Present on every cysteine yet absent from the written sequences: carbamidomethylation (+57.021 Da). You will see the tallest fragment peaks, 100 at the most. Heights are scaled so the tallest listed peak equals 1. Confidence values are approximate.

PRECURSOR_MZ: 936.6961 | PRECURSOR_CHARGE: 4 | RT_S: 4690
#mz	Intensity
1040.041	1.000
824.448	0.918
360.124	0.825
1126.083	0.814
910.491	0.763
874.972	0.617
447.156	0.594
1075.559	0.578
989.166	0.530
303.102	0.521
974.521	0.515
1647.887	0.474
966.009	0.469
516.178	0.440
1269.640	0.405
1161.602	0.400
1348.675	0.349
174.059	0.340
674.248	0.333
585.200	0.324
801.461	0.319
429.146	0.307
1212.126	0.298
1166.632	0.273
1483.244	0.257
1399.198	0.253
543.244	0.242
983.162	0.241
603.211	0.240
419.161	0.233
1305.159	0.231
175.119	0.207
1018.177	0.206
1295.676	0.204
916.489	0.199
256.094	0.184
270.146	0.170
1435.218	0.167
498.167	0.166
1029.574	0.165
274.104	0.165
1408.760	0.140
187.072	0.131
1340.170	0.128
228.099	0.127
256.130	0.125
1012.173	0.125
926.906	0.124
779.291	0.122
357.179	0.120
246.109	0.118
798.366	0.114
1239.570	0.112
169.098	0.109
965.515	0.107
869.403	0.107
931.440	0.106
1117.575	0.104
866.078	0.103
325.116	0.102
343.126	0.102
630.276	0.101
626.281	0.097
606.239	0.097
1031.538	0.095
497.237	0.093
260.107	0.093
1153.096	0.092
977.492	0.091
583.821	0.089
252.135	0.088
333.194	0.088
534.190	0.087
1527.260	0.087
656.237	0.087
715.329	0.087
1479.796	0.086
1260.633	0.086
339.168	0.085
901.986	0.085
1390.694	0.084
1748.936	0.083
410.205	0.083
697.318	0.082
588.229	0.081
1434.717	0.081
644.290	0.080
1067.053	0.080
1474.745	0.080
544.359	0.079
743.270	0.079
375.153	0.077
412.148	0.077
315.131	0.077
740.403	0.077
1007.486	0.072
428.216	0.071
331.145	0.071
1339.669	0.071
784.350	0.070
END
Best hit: [+42.0106]-MEGSSSASPATSADTATAMQATPAALEHLDQEQIKR
P(correct): 99%
Share of listed intensity explained: 83% | Protein: Ribosomal L1 domain-containing protein 1 (Rsl1d1, G3GWL7) | Protein's organism: Cricetulus griseus
Matched peaks: y18^2 = 1040.041, y14^2 = 824.448, b3 = 360.124, y20^2 = 1126.083, y16^2 = 910.491, y15^2 = 874.972, b4 = 447.156, y19^2 = 1075.559, y28^3 = 989.166, b2 = 303.102, y17^2 = 974.521, y14 = 1647.887, y17-NH3^2 = 966.009, b5-H2O = 516.178, y23^2 = 1269.640, y21^2 = 1161.602, y25^2 = 1348.675, b1 = 174.059, b7-H2O = 674.248, y6 = 801.461, b4-H2O = 429.146, y22^2 = 1212.126, y9 = 1166.632, y28^2 = 1483.244, y26^2 = 1399.198, int PATSAD = 543.244, b6-H2O = 603.211, a4 = 419.161, y24^2 = 1305.159, y1 = 175.119, y29^3 = 1018.177, y10 = 1295.676, y7 = 916.489, int EGS-H2O = 256.094, int PAT = 270.146, y27^2 iso1 = 1435.218, y8 = 1029.574, int EGS = 274.104, y11 = 1408.760, int EG = 187.072, y25-NH3^2 = 1340.170, int SSA-H2O = 228.099, int ASP = 256.130, b8 = 779.291, int LDQ = 357.179, int SSA = 246.109, int PA = 169.098, y17-H2O^2 = 965.515, y20-NH3^2 = 1117.575, int MQ = 260.107, y21-NH3^2 = 1153.096, y9^2 = 583.821, int PAT-H2O = 252.135, b5 = 534.190, y12 = 1479.796, y23-H2O^2 = 1260.633, y26-NH3^2 = 1390.694, y15 = 1748.936, y27^2 = 1434.717, y19-NH3^2 = 1067.053, y4 = 544.359, int TSAD = 375.153, y12^2 = 740.403, int PATSA = 428.216, int AMQ = 331.145, y25-H2O^2 = 1339.669

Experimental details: Material from Cricetulus griseus was analysed. Digestion was done with trypsin. The peptide ions were fragmented by HCD; the mass spectrometer was Orbitrap Eclipse.